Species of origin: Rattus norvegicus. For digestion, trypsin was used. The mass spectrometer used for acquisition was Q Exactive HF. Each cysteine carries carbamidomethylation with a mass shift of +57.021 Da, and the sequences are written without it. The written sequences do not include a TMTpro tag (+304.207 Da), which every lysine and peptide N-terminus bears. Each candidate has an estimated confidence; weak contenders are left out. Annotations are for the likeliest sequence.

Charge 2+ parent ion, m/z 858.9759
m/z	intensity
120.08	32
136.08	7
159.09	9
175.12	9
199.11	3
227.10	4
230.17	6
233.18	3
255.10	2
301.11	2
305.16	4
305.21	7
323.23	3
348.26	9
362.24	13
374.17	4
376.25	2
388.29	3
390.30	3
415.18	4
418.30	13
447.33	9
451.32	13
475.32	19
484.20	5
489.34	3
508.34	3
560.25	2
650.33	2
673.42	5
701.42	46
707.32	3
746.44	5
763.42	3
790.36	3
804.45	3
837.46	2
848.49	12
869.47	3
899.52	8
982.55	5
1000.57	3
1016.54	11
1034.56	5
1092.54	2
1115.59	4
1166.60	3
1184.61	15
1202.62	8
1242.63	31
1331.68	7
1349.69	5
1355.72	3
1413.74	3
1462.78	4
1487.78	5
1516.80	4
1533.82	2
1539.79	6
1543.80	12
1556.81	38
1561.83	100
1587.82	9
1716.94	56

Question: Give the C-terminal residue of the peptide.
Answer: Arginine, written R.

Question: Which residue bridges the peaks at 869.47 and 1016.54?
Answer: With a residue mass of 147.07, phenylalanine (F) matches the gap of 147.07.

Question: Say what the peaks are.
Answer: [(1716.94, "precursor"), (701.42, "b4"), (120.08, "imm F"), (1242.63, "y9"), (475.32, "b2"), (362.24, "b1"), (848.49, "b5"), (1016.54, "y7"), (159.09, "imm W"), (447.33, "a2"), (175.12, "y1"), (305.21, "whole tag"), (673.42, "a4"), (1034.56, "b6"), (374.17, "internal PEF"), (305.16, "y2-NH3"), (1355.72, "y10"), (869.47, "y6"), (707.32, "internal PEFWF"), (560.25, "internal PEFW")]

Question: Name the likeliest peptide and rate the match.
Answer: {"GIPEFWFTIFR": "99%"}

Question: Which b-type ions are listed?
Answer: b1, b2, b4, b5 and b6.

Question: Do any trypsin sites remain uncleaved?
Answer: Count: 0.